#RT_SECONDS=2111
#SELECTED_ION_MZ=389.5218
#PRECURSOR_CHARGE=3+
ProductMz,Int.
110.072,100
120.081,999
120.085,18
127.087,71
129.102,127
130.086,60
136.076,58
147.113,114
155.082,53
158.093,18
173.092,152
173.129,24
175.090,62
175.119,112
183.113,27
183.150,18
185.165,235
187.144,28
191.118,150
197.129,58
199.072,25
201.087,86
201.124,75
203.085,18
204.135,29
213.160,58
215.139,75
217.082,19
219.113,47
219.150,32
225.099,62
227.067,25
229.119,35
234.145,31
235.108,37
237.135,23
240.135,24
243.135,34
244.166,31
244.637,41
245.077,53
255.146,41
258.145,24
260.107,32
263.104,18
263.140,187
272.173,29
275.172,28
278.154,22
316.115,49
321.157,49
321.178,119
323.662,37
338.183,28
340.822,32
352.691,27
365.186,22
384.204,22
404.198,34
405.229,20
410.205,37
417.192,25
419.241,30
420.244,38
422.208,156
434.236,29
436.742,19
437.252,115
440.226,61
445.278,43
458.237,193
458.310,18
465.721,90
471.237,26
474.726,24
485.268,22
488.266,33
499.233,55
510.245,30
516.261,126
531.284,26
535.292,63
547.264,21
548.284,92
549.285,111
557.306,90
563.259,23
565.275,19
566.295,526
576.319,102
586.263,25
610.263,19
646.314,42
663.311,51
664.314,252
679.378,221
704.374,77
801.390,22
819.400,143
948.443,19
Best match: FAEDFVHSSK, very high
PTMs: none
Calculated monoisotopic mass: 1165.5404 Da
Precursor error: +2.7 ppm
Matched intensity: 37%
Termini: one end was not made by the enzyme
Residues whose order the peaks leave open: none
Peak annotations: 110.07: Imm-H; 120.08: Imm-F; 129.10: y1-H2O; 130.09: y1-NH3; 147.11: y1; 191.12: a2; 219.11: b2; 234.15: y2; 316.12: int. AED; 321.18: y3; 352.69: y6++; 384.20: int. FVH; 410.21: y7++; 440.23: y4-H2O; 458.24: y4; 465.72: y8-H2O++; 471.24: int. FVHS; 474.73: y8++; 499.23: int. DFVH; 510.25: y9++; 557.31: y5; 704.37: y6; 801.39: y7-H2O; 819.40: y7; 948.44: y8

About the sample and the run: Material from Cricetulus griseus was analysed. The sample: strain: CHO-K1GS (non-antibody producing); material: cell pellet; medium: CD FortiCHO with 4 mM L-glutamine; treatment: cycloheximide before harvest; dose: 100 µg/ml for 5 min; time: 96 h (exponential phase). Protein cleavage by trypsin. Setup: Orbitrap Eclipse, HCD.